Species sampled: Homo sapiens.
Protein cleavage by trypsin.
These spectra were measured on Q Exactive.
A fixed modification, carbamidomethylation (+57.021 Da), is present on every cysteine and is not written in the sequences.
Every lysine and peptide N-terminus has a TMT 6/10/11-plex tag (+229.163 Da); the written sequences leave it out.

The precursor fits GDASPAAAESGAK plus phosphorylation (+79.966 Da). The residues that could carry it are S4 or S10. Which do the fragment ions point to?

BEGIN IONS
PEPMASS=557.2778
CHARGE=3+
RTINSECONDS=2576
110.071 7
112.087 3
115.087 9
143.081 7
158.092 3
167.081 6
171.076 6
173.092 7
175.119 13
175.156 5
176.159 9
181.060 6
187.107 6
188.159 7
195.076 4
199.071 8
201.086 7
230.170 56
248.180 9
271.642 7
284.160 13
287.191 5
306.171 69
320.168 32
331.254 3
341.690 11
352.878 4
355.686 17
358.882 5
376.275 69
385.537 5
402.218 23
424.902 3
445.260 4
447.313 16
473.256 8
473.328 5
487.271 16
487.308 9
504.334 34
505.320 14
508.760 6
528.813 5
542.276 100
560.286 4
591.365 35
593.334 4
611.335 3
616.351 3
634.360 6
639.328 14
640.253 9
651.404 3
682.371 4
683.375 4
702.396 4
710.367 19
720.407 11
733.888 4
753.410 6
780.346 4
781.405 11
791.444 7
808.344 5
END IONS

The site is S4, that is, GDAS(+79.97)PAAAESGAK. Ion evidence (y4 at 591.365, b4 at 640.253 and y5 at 720.407) fits S4, not S10.

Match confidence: 99%
Ion assignments: 376.275 (y1), 447.313 (y2), 504.334 (y3), 591.365 (y4), 720.407 (y5), 791.444 (y6), 287.191 (b1), 402.218 (b2), 473.256 (b3), 640.253 (b4), 808.344 (b6), 487.308 (y3-17), 702.396 (y5-18), 542.276 (b4-98), 639.328 (b5-98), 710.367 (b6-98), 781.405 (b7-98), 445.260 (a3), 780.346 (a6), 115.087 (internal-AA-28), 143.081 (internal-AA), 173.092 (internal-AE-28), 201.086 (internal-AE), 230.170 (whole tag)